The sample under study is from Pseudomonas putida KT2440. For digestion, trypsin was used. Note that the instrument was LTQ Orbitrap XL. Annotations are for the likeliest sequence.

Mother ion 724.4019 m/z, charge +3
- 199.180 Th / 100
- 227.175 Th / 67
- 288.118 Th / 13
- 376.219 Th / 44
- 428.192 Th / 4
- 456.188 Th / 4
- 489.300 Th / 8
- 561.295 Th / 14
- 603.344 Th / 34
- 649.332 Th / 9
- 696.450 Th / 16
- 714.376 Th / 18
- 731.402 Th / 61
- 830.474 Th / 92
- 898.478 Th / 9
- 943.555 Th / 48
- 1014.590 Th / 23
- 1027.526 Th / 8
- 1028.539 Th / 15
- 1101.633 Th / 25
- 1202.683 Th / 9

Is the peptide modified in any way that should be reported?
The answer is no.

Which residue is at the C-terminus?
Residue: lysine (K).

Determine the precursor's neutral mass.
Mass (neutral) 2170.184 Da, computed as (m/z − 1.00728) × 3.

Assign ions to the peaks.
376.219 y3+ +TQK | 489.300 y4+ +L | 603.344 y5+ +N | 731.402 y6+ +Q | 830.474 y7+ +V | 943.555 y8+ +I | 1014.590 y9+ +A | 1101.633 y10+ +S | 1202.683 y11+ +T | 227.175 b2+ +LL | 898.478 b9+ | 714.376 y6-NH3+ | 199.180 a2+ | 288.118 int TAD

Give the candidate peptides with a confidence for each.
* LLTADVGVEATSAIVQNLTQK, 99%

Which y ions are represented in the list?
y3, y4, y5, y6, y7, y8, y9, y10 and y11.

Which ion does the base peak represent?
m/z 199.180 is identified as a2+, representing the first 2 residues (LL), charge 1+, minus CO.